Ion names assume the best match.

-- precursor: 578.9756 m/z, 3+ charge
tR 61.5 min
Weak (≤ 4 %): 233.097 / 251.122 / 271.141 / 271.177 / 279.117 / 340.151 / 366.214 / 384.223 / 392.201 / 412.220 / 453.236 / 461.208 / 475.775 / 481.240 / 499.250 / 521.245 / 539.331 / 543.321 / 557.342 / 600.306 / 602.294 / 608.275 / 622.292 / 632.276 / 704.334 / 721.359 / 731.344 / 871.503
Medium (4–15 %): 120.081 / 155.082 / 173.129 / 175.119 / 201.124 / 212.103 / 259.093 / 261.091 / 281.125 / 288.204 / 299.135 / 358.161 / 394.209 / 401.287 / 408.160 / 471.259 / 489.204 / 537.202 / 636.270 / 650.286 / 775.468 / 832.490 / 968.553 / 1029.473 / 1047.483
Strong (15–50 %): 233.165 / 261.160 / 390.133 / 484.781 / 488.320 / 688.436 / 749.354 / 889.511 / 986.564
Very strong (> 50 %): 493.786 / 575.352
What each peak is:
  575.352 y5
  493.786 y10++
  488.320 y4
  233.165 a2
  484.781 y10-H2O++
  749.354 b6
  889.511 y9
  261.160 b2
  390.133 int MEE
  986.564 y10
  688.436 y6
  261.091 int ME
  650.286 b5
  401.287 y3
  832.490 y8
  175.119 y1
  489.204 int MEEV
  968.553 y10-H2O
  120.081 imm. F
  288.204 y2
  212.103 int PGG
  155.082 int PG
  299.135 int PGGS
  537.202 int FMEE
  358.161 int EEV
  775.468 y7
  1047.483 b10
  259.093 int EE
  408.160 int FME
  1029.473 b10-H2O
  173.129 int SL-CO
  201.124 int SL
  499.250 int PGGSLS
  871.503 y9-H2O
  279.117 int FM
  521.245 b4
  721.359 a6
  412.220 int PGGSL
  543.321 y11++
  340.151 int EEV-H2O
  622.292 a5
  557.342 y5-H2O
  251.122 int FM-CO
  731.344 b6-H2O
  392.201 b3
  632.276 b5-H2O
  233.097 int ME-CO
  271.177 y2-NH3
Plausible peptides:
* IFMEEVPGGSLSSLLR: firm, 99%
Theoretical neutral mass: 1733.9022 Da
Explained intensity: 89%
Bonds covered: 14 of 15
Protein's organism: Homo sapiens
Observed mass: 1733.905 Da
Order taken from the database: I1-F2

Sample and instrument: Taxonomy: Homo sapiens. Protease used: trypsin. The peptide ions were fragmented by HCD.